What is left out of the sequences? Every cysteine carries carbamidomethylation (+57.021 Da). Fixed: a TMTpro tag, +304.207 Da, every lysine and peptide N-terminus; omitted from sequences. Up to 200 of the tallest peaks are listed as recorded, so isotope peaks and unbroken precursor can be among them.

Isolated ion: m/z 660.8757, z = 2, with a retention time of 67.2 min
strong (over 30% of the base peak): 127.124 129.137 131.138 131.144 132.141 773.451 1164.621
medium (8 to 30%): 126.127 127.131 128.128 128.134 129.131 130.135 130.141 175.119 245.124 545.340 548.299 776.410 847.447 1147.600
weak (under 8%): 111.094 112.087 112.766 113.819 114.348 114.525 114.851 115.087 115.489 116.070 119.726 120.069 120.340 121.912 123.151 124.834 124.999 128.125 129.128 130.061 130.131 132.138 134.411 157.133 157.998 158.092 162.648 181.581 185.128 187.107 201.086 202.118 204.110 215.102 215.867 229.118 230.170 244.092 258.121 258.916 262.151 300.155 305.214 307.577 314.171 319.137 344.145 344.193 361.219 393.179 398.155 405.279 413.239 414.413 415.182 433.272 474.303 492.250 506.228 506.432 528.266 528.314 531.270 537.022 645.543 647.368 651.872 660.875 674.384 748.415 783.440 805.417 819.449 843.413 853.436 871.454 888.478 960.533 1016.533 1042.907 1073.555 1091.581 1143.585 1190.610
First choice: QDVEALVSR - very strong, 99%
Modifications: only the fixed ones | Elemental formula: C50[13C]7H98N14[15N]2O19 | Bonds covered: 8 of 8 | Protein's organism: Mus musculus
Marked peaks:
175.12 → y1
262.15 → y2
361.22 → y3
474.30 → y4
545.34 → y5
674.38 → y6
773.45 → y7
888.48 → y8
433.27 → b1
548.30 → b2
647.37 → b3
776.41 → b4
847.45 → b5
960.53 → b6
158.09 → y1-NH3
245.12 → y2-NH3
344.19 → y3-NH3
528.31 → y5-NH3
871.45 → y8-NH3
531.27 → b2-NH3
405.28 → a1
748.42 → a4
819.45 → a5
651.87 → p-H2O++
660.88 → p++
157.13 → int AL-CO
185.13 → int AL
187.11 → int VS
201.09 → int EA
215.10 → int DV
229.12 → int VE
300.16 → int VEA
314.17 → int EAL
344.15 → int DVE
413.24 → int VEAL
415.18 → int DVEA
112.09 → imm(R-NH3)
305.21 → intact tag
126.13 → reporter
127.12 → reporter
127.13 → reporter
128.13 → reporter
128.13 → reporter
128.13 → reporter
129.13 → reporter
129.13 → reporter
129.14 → reporter
130.13 → reporter
130.14 → reporter
130.14 → reporter
131.14 → reporter
131.14 → reporter
132.14 → reporter
132.14 → reporter

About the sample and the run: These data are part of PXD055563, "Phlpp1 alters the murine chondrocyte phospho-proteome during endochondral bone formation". Biological source: Mus musculus. Digestion: trypsin. MS used: Orbitrap Fusion Lumos.